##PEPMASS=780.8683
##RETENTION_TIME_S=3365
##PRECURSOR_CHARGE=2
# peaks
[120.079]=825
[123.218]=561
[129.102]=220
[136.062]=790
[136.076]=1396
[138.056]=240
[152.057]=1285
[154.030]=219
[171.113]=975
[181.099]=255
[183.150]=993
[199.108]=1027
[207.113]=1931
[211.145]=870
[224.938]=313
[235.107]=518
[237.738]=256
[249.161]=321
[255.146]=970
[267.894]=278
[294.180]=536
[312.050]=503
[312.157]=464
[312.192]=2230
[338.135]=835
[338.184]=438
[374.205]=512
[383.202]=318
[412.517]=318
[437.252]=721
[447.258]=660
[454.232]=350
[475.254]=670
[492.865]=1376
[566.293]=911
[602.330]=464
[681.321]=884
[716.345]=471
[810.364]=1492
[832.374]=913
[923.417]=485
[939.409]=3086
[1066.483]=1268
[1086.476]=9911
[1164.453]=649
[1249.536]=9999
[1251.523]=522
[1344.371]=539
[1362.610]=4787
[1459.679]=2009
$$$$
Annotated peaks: 338.184 is y2; 437.252 is y3; 566.293 is y4; 681.321 is y5; 810.364 is y6; 939.409 is y7; 1086.476 is y8; 1249.536 is y9; 1362.610 is y10; 1459.679 is y11; 199.108 is b2; 312.192 is b3; 475.254 is b4; 181.099 is b2-H2O; 294.180 is b3-H2O; 171.113 is a2; 447.258 is a4; 183.150 is int(PL-CO); 211.145 is int(PL); 374.205 is int(PLY); 120.079 is imm(F); 136.076 is imm(Y)
Proposed peptides:
1. TPLYFEEDEVRY, 99%
Molecular formula: C72H101N15O24
Explained intensity: 72%
Bond coverage: 10 of 11
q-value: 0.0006
Protein: Actin-histidine N-methyltransferase (SETD3, Q86TU7)
Organism: Homo sapiens
Measured neutral mass: 1559.722 Da
Stretches of unproven order: R11-Y12

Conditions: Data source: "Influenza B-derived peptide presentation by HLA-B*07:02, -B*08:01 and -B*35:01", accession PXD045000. The sample was taken from Homo sapiens. Sample conditions: strain: C1R.B*35:01; material: B-lymphoblastoid cells; genotype: transfected with HLA-B*35:01; treatment: uninfected; extract: HLA class I peptides immunopurified with W6/32 antibody; fraction: pool 3. Keep in mind that nobody digested this sample with a protease before measuring it. The measurements were made on Q Exactive.